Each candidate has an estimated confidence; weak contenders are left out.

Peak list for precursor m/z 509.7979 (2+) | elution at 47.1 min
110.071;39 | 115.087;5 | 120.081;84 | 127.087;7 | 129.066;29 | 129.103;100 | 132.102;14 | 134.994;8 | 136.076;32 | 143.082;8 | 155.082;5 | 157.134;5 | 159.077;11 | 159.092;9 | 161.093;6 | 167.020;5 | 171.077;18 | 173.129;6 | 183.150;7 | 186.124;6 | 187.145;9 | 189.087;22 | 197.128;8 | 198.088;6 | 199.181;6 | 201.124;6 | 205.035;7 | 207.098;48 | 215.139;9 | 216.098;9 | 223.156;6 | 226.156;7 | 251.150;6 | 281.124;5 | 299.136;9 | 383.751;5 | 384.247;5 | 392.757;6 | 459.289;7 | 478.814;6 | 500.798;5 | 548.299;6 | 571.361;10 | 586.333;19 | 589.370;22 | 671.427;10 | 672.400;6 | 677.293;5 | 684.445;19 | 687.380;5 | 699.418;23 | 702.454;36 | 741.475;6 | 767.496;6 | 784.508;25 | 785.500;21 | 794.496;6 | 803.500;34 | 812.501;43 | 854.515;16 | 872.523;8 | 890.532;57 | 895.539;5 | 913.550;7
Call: GASTIRLLTS
Conf.: 0.99
Monoisotopic mass: 1017.5819 Da
Precursor error: -0.6 ppm
Cleavages seen: 8 of 9
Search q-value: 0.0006
Protein: T-complex protein 1 subunit gamma (CCT3, P49368)
Organism: Homo sapiens
Neutral mass: 1017.581 Da
Order not shown by the fragments: G1-A2
Peaks accounted for:
129.066,b2
159.077,internal AS
187.145,internal TI-CO
189.087,y2-H2O
197.128,internal TI-H2O
198.088,b3-H2O
207.098,y2
215.139,internal TI
216.098,b3
299.136,b4-H2O
500.798,precursor-H2O^2
571.361,y5-H2O
586.333,b6
589.370,y5
671.427,a7
684.445,y6-H2O
699.418,b7
702.454,y6
784.508,a8
794.496,b8-H2O
803.500,y7
812.501,b8
872.523,y8-H2O
890.532,y8
895.539,b9-H2O
913.550,b9

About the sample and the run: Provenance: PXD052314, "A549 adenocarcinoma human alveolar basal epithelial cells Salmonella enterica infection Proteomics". The study covers Escherichia coli and Homo sapiens. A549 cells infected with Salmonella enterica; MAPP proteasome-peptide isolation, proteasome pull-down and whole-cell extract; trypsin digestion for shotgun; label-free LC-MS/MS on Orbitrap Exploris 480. Sample conditions: strain: A549; material: cells. Note that the peptides were measured with no protease digestion. Mass spectrometer: Orbitrap Exploris 480. Fragmentation method: HCD.